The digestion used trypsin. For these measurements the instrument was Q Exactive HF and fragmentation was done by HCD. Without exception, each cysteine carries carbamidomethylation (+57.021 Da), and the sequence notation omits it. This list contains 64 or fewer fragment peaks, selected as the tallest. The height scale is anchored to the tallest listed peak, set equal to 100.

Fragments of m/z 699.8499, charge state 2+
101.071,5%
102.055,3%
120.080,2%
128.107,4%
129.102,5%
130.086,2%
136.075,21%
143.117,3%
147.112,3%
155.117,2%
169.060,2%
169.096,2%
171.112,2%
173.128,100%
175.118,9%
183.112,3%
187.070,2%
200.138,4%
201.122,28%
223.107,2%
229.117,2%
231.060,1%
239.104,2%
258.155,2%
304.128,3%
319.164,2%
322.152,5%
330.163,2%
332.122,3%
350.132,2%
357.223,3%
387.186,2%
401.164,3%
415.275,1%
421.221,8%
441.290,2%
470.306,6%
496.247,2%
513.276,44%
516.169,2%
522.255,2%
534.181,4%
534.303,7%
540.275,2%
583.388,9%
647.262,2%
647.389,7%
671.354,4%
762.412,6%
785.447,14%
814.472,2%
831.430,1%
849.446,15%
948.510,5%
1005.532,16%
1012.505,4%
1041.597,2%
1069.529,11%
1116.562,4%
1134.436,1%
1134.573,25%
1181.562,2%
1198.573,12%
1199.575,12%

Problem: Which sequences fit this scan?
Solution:
1. TVEGYSDIIVM[Oxidation]R (high, 99%)

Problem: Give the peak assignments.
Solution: 173.128 is a2+, 201.122 is b2+, 1134.573 is y10-CH4SO+, 136.075 is Y immonium, 1005.532 is y9-CH4SO+, 849.446 is y7+, 785.447 is y7-CH4SO+, 1199.575 is y10+ 13C, 1198.573 is y10+, 1069.529 is y9+, 583.388 is y5-CH4SO+, 175.118 is y1+, 421.221 is y3+, 534.303 is y4+, 647.389 is y5+, 762.412 is y6+, 470.306 is y4-CH4SO+, 322.152 is y2+, 948.510 is y8-CH4SO+, 1012.505 is y8+, 357.223 is y3-CH4SO+, 332.122 is int. EGY-H2O, 102.055 is E immonium, 183.112 is b2-H2O+, 387.186 is b4+, 187.070 is int. EG, 169.060 is int. EG-H2O, 258.155 is y2-CH4SO+, 330.163 is b3+, 229.117 is int. VE, 350.132 is int. EGY, 831.430 is y7-H2O+

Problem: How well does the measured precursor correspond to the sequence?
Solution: Error in ppm: -0.6 (calculated m/z 699.8503).

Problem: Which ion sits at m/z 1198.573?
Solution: For m/z 1198.573, the assignment is y10+: the last 10 residues (EGYSDIIVMR), charge 1+.

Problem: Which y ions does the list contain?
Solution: y1, y2, y3, y4, y5, y6, y7, y8, y9 and y10.

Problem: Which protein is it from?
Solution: Aspartate carbamoyltransferase, chloroplastic (PYRB, P49077, Arabidopsis thaliana), residues 176 to 187; it is shared, with other genes numbering 2.